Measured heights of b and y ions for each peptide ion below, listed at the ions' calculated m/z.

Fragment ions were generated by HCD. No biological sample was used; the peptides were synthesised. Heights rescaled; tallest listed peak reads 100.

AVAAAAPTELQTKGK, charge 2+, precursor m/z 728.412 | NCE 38
147.11 4 y1
171.11 77 b2
204.13 16 y2
242.15 100 b3
313.19 49 b4
332.23 12 y3
384.22 34 b5
433.28 26 y4
452.76 1 y8^2
455.26 2 b6
501.28 27 y9^2
536.80 6 y10^2
561.34 15 y5
674.42 21 y6
782.40 2 b9
803.46 12 y7
904.51 14 y8
1001.56 92 y9
1072.60 25 y10
1143.64 17 y11
1214.67 6 y12
1285.71 7 y13

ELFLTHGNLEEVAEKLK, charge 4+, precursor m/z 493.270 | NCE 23
147.11 2 y1
243.13 5 b2
294.69 3 y5^2
344.22 5 y6^2
388.29 2 y3
408.74 4 y7^2
456.25 12 y12^3
456.73 3 b8^2
473.27 4 y8^2
489.93 100 y13^3
517.33 6 y4
527.63 99 y14^3
529.81 2 y9^2
576.65 91 y15^3
588.37 17 y5
614.34 2 y16^3
615.34 8 y11^2
642.32 1 b11^2
683.87 7 y12^2
687.44 6 y6
734.39 7 y13^2
816.48 7 y7
912.46 2 b8

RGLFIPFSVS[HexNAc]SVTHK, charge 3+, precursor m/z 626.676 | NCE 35
147.11 5 y1
284.17 50 y2
342.71 4 b6^2
385.22 35 y3
459.76 3 b8^2
474.28 30 b4
484.29 4 y4
571.32 11 y5
587.37 100 b5
831.49 13 b7
918.52 21 b8
1017.59 11 b9

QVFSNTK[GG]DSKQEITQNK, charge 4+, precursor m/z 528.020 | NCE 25
147.11 4 y1
228.13 10 b2
245.63 5 y4^2
261.16 9 y2
302.18 3 y5^2
330.19 2 y8^3
375.20 2 b3
389.21 7 y3
417.21 2 b10^3
430.73 5 y7^2
460.24 2 b7^2
462.23 3 b4
478.25 15 y11^3
490.26 69 y4
494.77 6 y8^2
502.91 2 b12^3
511.93 29 y12^3
538.29 38 y9^2
549.95 10 y13^3
561.26 2 b9^2
574.29 2 b14^3
576.28 4 b5
578.96 43 y14^3
595.80 100 y10^2
603.35 22 y5
616.97 2 b15^3
625.31 2 b10^2
627.98 76 y15^3
654.99 2 b16^3
661.00 5 y16^3
677.33 6 b6
716.87 23 y11^2
732.39 15 y6
753.86 5 b12^2
767.40 12 y12^2
824.42 9 y13^2
860.45 9 y7
867.93 11 y14^2
941.47 2 y15^2

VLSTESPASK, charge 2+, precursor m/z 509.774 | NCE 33
147.11 4 y1
213.16 28 b2
234.14 8 y2
300.19 4 b3
305.18 2 y3
402.23 42 y4
460.24 1 y9^2
489.27 23 y5
618.31 19 y6
719.36 19 y7
806.39 100 y8
919.47 15 y9

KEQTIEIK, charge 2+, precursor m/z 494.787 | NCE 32
147.11 100 y1
258.14 12 b2
260.20 66 y2
386.20 5 b3
389.24 14 y3
487.25 4 b4
502.32 8 y4
600.34 12 b5
603.37 13 y5
729.38 42 b6
731.43 16 y6
842.46 21 b7
860.47 34 y7

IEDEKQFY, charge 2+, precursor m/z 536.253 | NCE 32
182.08 100 y1
243.13 81 b2
329.15 22 y2
358.16 16 b3
372.18 4 b6^2
457.21 17 y3
487.20 9 b4
585.30 32 y4
615.30 10 b5
714.35 23 y5
743.36 35 b6
829.37 53 y6
890.43 13 b7
958.42 45 y7

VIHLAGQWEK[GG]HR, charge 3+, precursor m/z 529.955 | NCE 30
156.59 2 y2^2
175.12 26 y1
213.16 13 b2
277.66 8 y3^2
312.18 18 y2
342.18 3 y4^2
350.22 38 b3
435.22 13 y5^2
463.30 8 b4
499.25 3 y6^2
527.76 20 y7^2
534.34 5 b5
554.32 31 y3
563.28 56 y8^2
619.82 69 y9^2
683.36 30 y4
688.35 100 y10^2
719.42 10 b7
744.89 5 y11^2
869.44 18 y5
905.50 2 b8
1054.52 7 y7
1125.55 15 y8
1238.64 2 y9

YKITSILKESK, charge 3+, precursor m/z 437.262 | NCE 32
147.11 39 y1
234.14 80 y2
246.14 2 y4^2
292.17 32 b2
302.69 17 y5^2
359.23 7 y6^2
363.19 49 y3
402.74 24 y7^2
405.25 15 b3
453.27 51 y8^2
491.28 100 y4
506.30 5 b4
509.81 37 y9^2
573.86 32 y10^2
593.33 27 b5
604.37 100 y5
706.41 17 b6
717.45 34 y6
804.48 88 y7
819.50 5 b7
905.53 83 y8
1018.61 10 y9

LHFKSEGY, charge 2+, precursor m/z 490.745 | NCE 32
182.08 32 y1
239.10 19 y2
251.15 60 b2
398.22 11 b3
400.21 2 b7^2
434.20 100 y7^2
455.18 5 y4
583.27 17 y5
730.34 52 y6
742.39 2 b6
799.41 3 b7
867.40 8 y7

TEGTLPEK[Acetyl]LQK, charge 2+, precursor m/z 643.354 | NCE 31
147.11 3 y1
231.10 26 b2
275.17 2 y2
288.12 10 b3
388.26 4 y3
389.17 9 b4
392.73 11 y6^2
449.27 2 y7^2
502.25 2 b5
558.36 7 y4
687.40 4 y5
784.46 100 y6
897.54 17 y7
998.59 5 y8
1055.61 35 y9

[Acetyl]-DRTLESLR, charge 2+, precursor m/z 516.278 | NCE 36
175.12 58 y1
288.20 5 y2
314.15 17 b2
375.24 35 y3
415.19 5 b3
437.76 100 y7^2
504.28 25 y4
528.28 11 b4
617.36 29 y5
657.32 30 b5
718.41 37 y6
744.35 34 b6
857.44 17 b7